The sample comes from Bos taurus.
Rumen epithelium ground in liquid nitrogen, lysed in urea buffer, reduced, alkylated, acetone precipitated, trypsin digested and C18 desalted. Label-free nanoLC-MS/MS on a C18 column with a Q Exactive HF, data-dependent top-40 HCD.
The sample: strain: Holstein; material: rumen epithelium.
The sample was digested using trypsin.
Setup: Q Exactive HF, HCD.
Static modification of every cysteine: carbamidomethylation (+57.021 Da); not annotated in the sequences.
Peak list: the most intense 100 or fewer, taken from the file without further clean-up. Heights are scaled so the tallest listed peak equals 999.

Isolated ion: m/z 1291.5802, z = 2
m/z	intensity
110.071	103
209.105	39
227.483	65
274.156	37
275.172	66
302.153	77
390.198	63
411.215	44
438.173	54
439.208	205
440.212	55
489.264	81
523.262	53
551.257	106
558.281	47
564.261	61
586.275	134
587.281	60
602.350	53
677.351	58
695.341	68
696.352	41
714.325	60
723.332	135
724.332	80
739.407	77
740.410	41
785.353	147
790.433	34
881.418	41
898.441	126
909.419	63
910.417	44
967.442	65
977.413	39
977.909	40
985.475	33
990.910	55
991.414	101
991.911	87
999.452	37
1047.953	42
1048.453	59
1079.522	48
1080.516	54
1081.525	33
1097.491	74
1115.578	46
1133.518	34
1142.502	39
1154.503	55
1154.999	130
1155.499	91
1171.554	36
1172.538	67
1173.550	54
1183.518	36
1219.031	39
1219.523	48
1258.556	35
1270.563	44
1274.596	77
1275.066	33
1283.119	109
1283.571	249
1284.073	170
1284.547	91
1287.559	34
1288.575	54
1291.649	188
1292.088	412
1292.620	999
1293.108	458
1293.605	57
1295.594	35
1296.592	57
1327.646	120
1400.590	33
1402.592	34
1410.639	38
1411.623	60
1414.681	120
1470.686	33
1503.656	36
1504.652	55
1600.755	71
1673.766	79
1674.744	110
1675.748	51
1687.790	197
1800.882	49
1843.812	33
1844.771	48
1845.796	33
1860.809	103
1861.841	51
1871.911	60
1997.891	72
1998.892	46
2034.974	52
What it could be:
- [+26.0157]-QFHFHWGITDDCGSEHLVDGAK 90%
Theoretical neutral mass: 2581.1445 Da; Error: +0.5 ppm; Cleavages seen: 14 of 21; Observed mass: 2581.146 Da
Fragment annotation: Imm-H = 110.071 | a2 = 274.156 | y3 = 275.172 | b2 = 302.153 | y4 = 390.198 | a3 = 411.215 | b3 = 439.208 | b3+i = 440.212 | y5 = 489.264 | a4 = 558.281 | b4 = 586.275 | b4+i = 587.281 | y6 = 602.350 | a5 = 695.341 | b5 = 723.332 | b5+i = 724.332 | y7 = 739.407 | y7+i = 740.410 | a6 = 881.418 | b6 = 909.419 | b6+i = 910.417 | b16(2+) = 990.910 | b16(2+)+i = 991.414 | b16(2+)+2i = 991.911 | b8 = 1079.522 | b8+i = 1080.516 | b8+2i = 1081.525 | b19(2+) = 1154.503 | b19(2+)+i = 1154.999 | b19(2+)+2i = 1155.499 | y11 = 1172.538 | y11+i = 1173.550 | y12-NH3 = 1270.563 | y12 = 1287.559 | b10 = 1295.594 | y13 = 1402.592 | b11 = 1410.639 | y14 = 1503.656 | y14+i = 1504.652 | y16 = 1673.766